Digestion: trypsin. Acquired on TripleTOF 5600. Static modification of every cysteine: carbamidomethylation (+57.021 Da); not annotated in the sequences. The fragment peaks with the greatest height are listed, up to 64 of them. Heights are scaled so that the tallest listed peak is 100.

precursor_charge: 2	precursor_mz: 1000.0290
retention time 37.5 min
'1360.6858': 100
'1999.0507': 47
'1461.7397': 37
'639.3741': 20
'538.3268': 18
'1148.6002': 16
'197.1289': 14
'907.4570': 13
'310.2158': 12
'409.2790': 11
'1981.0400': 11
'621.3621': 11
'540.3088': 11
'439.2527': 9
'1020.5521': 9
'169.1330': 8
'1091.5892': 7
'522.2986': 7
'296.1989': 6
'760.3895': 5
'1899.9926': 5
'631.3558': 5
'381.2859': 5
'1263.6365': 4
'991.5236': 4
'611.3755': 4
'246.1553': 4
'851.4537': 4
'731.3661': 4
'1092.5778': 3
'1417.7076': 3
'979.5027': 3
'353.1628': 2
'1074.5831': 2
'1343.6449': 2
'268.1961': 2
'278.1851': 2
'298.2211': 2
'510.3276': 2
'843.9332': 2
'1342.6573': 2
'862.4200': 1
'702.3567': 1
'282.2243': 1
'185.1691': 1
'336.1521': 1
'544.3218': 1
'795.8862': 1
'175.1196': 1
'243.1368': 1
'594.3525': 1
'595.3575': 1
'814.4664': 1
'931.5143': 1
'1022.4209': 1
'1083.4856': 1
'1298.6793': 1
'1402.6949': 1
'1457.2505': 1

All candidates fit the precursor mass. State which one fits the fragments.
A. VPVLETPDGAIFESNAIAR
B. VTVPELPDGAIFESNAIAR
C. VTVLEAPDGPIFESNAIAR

Answer: A, VPVLETPDGAIFESNAIAR. The number of matched b and y ions is 23 for A, 16 for B and 10 for C.

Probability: 99%
Peak annotations: a2 = 169.13, y1 = 175.12, b2 = 197.13, internal LE = 243.14, y2 = 246.16, b3-H2O = 278.19, b3 = 296.20, internal PVL = 310.22, a4 = 381.29, b4 = 409.28, a5 = 510.33, b5 = 538.33, y5 = 544.32, a6 = 611.38, b6-H2O = 621.36, y6 = 631.36, b6 = 639.37, y14++ = 731.37, y7 = 760.39, y15++ = 795.89, y16-NH3++ = 843.93, b8 = 851.45, y8 = 907.46, b10 = 979.50, precursor-NH3++ = 991.52, y9 = 1020.55, b11-H2O = 1074.58, y10 = 1091.59, b11 = 1092.58, y11 = 1148.60, y12 = 1263.64, y13-H2O = 1342.66, y13-NH3 = 1343.64, y13 = 1360.69, y14 = 1461.74, y18 = 1899.99, precursor = 1999.05